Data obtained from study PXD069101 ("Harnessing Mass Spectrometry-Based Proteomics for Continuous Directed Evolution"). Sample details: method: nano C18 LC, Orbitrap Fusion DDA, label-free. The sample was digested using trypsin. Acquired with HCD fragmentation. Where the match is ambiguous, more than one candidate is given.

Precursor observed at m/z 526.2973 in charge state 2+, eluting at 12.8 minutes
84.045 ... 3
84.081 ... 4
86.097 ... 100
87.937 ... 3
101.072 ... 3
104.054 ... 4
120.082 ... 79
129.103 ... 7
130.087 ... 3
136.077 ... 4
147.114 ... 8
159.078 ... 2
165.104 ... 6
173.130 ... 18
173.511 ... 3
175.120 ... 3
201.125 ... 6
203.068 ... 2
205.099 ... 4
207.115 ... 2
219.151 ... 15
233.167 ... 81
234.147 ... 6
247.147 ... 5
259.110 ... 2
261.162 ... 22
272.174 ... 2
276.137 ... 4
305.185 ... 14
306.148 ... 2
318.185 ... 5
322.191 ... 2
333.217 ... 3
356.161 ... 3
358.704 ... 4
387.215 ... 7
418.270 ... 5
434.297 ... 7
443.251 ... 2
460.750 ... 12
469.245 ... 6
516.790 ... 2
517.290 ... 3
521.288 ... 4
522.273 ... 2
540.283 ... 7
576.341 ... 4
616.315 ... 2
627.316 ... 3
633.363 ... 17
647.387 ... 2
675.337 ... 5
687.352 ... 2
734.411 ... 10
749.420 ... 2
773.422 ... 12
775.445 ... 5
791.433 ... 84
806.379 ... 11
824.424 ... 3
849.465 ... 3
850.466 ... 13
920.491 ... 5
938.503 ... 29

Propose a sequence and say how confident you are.
1) IFGTGGTIASK 0.99

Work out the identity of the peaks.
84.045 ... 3 ?
84.081 ... 4 immonium K-NH3
86.097 ... 100 immonium L/I
87.937 ... 3 ?
101.072 ... 3 ?
104.054 ... 4 ?
120.082 ... 79 immonium F
129.103 ... 7 y1-H2O
130.087 ... 3 y1-NH3
136.077 ... 4 ?
147.114 ... 8 y1
159.078 ... 2 internal GT
165.104 ... 6 ?
173.130 ... 18 ?
173.511 ... 3 ?
175.120 ... 3 ?
201.125 ... 6 ?
203.068 ... 2 ?
205.099 ... 4 internal FG
207.115 ... 2 ?
219.151 ... 15 ?
233.167 ... 81 a2
234.147 ... 6 y2
247.147 ... 5 ?
259.110 ... 2 ?
261.162 ... 22 b2
272.174 ... 2 ?
276.137 ... 4 ?
305.185 ... 14 y3
306.148 ... 2 internal FGT
318.185 ... 5 b3
322.191 ... 2 ?
333.217 ... 3 ?
356.161 ... 3 ?
358.704 ... 4 y8-H2O++
387.215 ... 7 y9-H2O++
418.270 ... 5 y4
434.297 ... 7 ?
443.251 ... 2 ?
460.750 ... 12 y10-H2O++
469.245 ... 6 ?
516.790 ... 2 ?
517.290 ... 3 prec-H2O++
521.288 ... 4 ?
522.273 ... 2 ?
540.283 ... 7 ?
576.341 ... 4 y6
616.315 ... 2 b7-H2O
627.316 ... 3 ?
633.363 ... 17 y7
647.387 ... 2 ?
675.337 ... 5 ?
687.352 ... 2 ?
734.411 ... 10 y8
749.420 ... 2 ?
773.422 ... 12 y9-H2O
775.445 ... 5 ?
791.433 ... 84 y9
806.379 ... 11 ?
824.424 ... 3 ?
849.465 ... 3 ?
850.466 ... 13 ?
920.491 ... 5 y10-H2O
938.503 ... 29 y10

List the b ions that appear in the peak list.
b2 and b3.

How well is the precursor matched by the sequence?
From the calculated m/z, 526.2928, an error of +8.6 ppm follows.

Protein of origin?
L-asparaginase 2-3 (ASP3-3, P0CX78), residues 37 to 47.

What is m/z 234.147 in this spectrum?
Ion y2 is the peak at m/z 234.147: the last 2 residues (SK), charge 1+.